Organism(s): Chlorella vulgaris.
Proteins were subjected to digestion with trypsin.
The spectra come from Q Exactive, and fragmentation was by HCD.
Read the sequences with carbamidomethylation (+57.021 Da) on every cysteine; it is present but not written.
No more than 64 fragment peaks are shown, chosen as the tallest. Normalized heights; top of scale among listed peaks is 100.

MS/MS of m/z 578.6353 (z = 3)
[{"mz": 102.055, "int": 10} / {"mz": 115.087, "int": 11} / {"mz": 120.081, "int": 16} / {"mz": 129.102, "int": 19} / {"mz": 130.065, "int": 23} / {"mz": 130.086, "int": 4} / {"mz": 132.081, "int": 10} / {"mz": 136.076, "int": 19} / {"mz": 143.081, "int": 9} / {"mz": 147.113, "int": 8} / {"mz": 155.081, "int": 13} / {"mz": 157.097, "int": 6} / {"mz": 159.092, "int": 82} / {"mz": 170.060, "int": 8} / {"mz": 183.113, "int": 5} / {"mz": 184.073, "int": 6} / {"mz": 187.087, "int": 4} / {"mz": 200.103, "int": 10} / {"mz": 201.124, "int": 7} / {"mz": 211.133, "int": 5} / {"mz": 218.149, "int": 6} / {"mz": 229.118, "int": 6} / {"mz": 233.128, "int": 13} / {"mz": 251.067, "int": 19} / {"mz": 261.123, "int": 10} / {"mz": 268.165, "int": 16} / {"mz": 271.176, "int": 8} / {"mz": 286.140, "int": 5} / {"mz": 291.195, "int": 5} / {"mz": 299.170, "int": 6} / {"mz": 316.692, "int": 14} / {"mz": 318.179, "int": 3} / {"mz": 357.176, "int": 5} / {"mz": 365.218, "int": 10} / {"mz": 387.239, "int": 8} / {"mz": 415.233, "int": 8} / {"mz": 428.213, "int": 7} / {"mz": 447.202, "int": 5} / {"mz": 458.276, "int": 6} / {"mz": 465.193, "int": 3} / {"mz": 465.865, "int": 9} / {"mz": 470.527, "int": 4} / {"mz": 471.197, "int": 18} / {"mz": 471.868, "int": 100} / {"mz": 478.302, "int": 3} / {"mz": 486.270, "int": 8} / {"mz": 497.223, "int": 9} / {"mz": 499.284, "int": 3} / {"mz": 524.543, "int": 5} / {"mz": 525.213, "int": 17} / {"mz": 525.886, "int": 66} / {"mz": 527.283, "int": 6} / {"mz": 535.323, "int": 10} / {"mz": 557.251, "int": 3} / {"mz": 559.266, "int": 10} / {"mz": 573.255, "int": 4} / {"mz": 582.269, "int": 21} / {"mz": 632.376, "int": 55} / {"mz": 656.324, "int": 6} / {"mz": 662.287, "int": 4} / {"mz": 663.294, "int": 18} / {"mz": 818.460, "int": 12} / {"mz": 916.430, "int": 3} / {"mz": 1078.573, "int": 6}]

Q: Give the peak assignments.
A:
| m/z | ion |
|---|---|
| 147.113 | y1+ |
| 218.149 | y2+ |
| 365.218 | y3+ |
| 183.113 | y3++ |
| 478.302 | y4+ |
| 535.323 | y5+ |
| 268.165 | y5++ |
| 632.376 | y6+ |
| 316.692 | y6++ |
| 818.460 | y7+ |
| 1078.573 | y9+ |
| 143.081 | b2+ |
| 200.103 | b3+ |
| 299.170 | b4+ |
| 428.213 | b5+ |
| 527.283 | b6+ |
| 656.324 | b7+ |
| 129.102 | y1-H2O+ |
| 130.086 | y1-NH3+ |
| 201.124 | y2-NH3+ |
| 115.087 | a2+ |
| 271.176 | a4+ |
| 499.284 | a6+ |
| 286.140 | internal GVE |
| 318.179 | internal GLF |
| 357.176 | internal AGVE |
| 415.233 | internal PGLF |
| 447.202 | internal PYW |
| 486.270 | internal PGLFA |
| 102.055 | imm(E) |
| 120.081 | imm(F) |
| 136.076 | imm(Y) |
| 159.092 | imm(W) |

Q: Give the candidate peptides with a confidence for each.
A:
1. AAGVEVEPYWPGLFAK (almost certain)